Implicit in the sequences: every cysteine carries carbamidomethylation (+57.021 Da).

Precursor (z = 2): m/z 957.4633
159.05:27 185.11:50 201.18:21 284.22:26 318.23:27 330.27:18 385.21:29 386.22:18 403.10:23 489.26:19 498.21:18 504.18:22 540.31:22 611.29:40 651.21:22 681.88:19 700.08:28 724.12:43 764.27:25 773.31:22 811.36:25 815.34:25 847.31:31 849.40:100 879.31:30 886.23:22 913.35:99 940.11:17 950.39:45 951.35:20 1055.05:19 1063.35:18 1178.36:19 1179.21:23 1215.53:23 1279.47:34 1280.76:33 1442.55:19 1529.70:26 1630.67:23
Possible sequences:
#1 LAVTSYTDIADLM[+15.9949]DAGNK [secure, 99%]
PTMs: oxidation on M13
Chemical formula: C81H132N20O31S
Cleavages seen: 13 of 17
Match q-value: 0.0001
Protein: Kinesin-like protein KIF1B (KIF1B, O60333)
Location: 184-201
Taxon: Homo sapiens
Precursor neutral mass: 1912.912 Da
Matched peaks:
m/z 318.23: y3
m/z 504.18: y5
m/z 651.21: y6
m/z 764.27: y7
m/z 879.31: y8
m/z 950.39: y9
m/z 1063.35: y10
m/z 1178.36: y11
m/z 1279.47: y12
m/z 1442.55: y13
m/z 1529.70: y14
m/z 1630.67: y15
m/z 185.11: b2
m/z 284.22: b3
m/z 385.21: b4
m/z 951.35: y9+i

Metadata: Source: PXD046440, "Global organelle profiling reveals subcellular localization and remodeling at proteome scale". Species listed for the study: Homo sapiens and Human coronavirus OC43. The study maps the subcellular location of human proteins by immuno-capture of organelles and subcellular structures from HEK293 cells carrying CRISPR-introduced endogenous tags, followed by mass spectrometry. It also profiles how protein localization changes after infection with coronavirus OC43. A centrifugation-based nuclear/organelle/cytosol fractionation complements the immunoprecipitations. Recorded for this sample: strain: HEK293; material: cells. The enzyme used for digestion was trypsin. Instrument and fragmentation method: Orbitrap Fusion Lumos, HCD. Fragment masses are of low resolution, good to about 0.5 m/z.